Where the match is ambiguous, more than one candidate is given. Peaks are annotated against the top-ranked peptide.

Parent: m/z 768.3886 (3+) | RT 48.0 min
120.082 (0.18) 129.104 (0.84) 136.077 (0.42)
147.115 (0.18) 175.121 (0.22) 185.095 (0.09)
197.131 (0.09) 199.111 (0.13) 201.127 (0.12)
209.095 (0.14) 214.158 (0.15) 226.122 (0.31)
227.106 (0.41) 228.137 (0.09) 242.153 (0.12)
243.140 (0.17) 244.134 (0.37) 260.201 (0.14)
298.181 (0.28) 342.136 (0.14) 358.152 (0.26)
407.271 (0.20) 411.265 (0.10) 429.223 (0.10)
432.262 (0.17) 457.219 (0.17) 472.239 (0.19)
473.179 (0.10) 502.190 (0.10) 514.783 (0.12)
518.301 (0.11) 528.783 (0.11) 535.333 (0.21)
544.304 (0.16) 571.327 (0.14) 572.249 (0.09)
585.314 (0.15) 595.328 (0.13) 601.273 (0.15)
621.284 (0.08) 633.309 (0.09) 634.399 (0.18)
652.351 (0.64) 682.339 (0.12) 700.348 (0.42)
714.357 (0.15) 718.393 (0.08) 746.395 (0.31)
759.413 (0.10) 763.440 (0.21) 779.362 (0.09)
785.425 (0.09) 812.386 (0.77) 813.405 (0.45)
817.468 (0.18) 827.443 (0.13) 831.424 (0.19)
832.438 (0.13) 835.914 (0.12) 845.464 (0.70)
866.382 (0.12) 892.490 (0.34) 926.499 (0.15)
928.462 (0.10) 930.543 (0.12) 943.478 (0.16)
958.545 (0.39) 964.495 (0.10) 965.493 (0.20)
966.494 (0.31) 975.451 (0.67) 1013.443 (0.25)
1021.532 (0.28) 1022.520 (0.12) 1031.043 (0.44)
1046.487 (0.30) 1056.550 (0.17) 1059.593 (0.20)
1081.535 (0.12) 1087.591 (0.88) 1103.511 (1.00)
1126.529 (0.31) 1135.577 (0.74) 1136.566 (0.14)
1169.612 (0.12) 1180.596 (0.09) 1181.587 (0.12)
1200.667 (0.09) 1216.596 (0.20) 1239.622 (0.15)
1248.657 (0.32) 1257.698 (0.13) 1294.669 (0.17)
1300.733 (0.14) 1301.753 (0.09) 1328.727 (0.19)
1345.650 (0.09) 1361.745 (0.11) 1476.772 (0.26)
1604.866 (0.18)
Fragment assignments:
y1 +R 175.121
y4 +SAV 432.262
y5 +Y 595.328
y6 +G 652.351
y7 +C(cam) 812.386
y8 +Y 975.451
y9 +A 1046.487
y10 +G 1103.511
y11 +L 1216.596
y12 +E 1345.650
b5 633.309
b6 +L 746.395
b7 +V 845.464
b8 +L 958.545
b9 +E 1087.591
b9++ 544.304
b10 +L 1200.667
b11 +G 1257.698
b12 +A 1328.727
a7 817.468
a9 1059.593
LGA internal 242.153
PSL internal 298.181
imm. Y 136.077
Possible peptides:
1. EYRPSLVLELGAYC(cam)GYSAVR | 0.99
Mods: carbamidomethylation on C14
Mass error: +1.0 ppm
Matched intensity: 37%
Bond coverage: 13 of 19
Protein match: Catechol O-methyltransferase (Comt, O88587)
Location: 99-118
Species: Mus musculus
Order not fixed by the main ion series: E1-S5, S17-V19

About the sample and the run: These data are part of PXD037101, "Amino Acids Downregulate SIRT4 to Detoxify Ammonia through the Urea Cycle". The sample comes from Mus musculus. Sample details: material: liver; extract: carbamyl-lysine peptide immunoenrichment. Protease used: trypsin. Tandem mass spectra were obtained on Orbitrap Fusion Lumos by means of HCD fragmentation.